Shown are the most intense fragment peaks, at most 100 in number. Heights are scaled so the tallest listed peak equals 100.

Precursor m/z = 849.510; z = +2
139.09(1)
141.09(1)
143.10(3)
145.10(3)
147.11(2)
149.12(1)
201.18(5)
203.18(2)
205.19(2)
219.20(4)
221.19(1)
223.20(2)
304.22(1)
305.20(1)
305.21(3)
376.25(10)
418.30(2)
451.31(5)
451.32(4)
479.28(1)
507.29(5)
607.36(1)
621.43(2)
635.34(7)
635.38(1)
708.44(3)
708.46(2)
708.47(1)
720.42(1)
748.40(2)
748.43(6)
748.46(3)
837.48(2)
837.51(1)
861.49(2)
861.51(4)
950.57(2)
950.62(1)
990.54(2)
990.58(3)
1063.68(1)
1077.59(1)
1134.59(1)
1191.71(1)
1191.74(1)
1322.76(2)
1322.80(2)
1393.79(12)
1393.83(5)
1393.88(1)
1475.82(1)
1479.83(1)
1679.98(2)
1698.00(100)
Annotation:
  305.21 intact tag
  376.25 b1+
  451.32 y1+
  507.29 b2+
  607.36 a3+
  621.43 y3+
  635.34 b3+
  708.46 y4+
  748.43 b4+
  837.51 y5+
  861.51 b5+
  950.57 y6+
  990.54 b6+
  1063.68 y7+
  1077.59 b7+
  1191.71 y8+
  1322.76 y9+
  1698.00 parent+
Proposed peptides:
  (itraq8)-AMQLLESGLK(itraq8) | 0.99
Chemical formula: C61[13C]14H132N18[15N]2O21S
Backbone bonds with an ion: 8 of 9
Measured neutral mass: 1697.005 Da

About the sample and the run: The sample material stems from Arachis hypogaea. The sample: run type: fraction series; material: shell; extract: high-pH reversed-phase peptide fraction; itraq channels: mixed treatment conditions. Protein cleavage by trypsin. Note that the instrument was TripleTOF 5600.